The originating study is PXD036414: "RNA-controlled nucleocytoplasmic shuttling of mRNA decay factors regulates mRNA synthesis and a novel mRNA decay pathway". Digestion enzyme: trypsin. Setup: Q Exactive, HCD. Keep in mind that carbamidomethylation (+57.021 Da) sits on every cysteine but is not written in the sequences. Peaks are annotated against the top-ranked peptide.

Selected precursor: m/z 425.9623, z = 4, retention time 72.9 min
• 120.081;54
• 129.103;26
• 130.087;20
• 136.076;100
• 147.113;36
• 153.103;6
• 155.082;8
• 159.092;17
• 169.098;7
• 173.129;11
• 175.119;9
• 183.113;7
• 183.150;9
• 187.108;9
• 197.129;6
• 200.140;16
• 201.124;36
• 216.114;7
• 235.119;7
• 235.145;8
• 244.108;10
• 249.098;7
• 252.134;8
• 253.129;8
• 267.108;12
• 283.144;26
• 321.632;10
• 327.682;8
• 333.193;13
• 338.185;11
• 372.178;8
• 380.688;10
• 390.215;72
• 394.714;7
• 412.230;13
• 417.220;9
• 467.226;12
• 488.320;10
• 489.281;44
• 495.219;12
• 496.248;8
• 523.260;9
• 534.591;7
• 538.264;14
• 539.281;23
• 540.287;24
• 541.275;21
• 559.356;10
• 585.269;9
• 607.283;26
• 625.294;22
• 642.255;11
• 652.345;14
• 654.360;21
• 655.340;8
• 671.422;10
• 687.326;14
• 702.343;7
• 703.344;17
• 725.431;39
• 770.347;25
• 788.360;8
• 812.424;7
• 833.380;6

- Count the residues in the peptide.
  14 residues in total.

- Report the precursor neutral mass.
  The neutral mass is 1699.820 Da, from (m/z − 1.00728) × 4.

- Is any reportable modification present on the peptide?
  Yes - oxidation on M4.

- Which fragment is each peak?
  {"y1": 147.113, "y1-H2O": 129.103, "y4": 541.275, "y5": 654.360, "y1-NH3": 130.087, "y11++": 687.326, "y3": 412.230, "b6++": 380.688, "a2": 187.108, "y4-H2O": 523.260, "b6-NH3++": 372.178, "y5++": 327.682, "y12+++": 496.248, "y13+++": 534.591, "y7": 812.424}

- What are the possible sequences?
  VDLM(+15.99)REESALEHQK (confidence 0.99)

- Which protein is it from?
  Eukaryotic translation initiation factor 2 subunit gamma (GCD11, P32481), residues 251 to 264.

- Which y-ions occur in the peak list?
  y1, y3, y4, y5, y7, y11, y12 and y13.

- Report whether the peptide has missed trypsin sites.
  The enzyme failed to cut after R5, giving a count of 1.

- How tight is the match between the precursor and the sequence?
  Since the calculated m/z is 425.9623, the error works out to +0.1 ppm.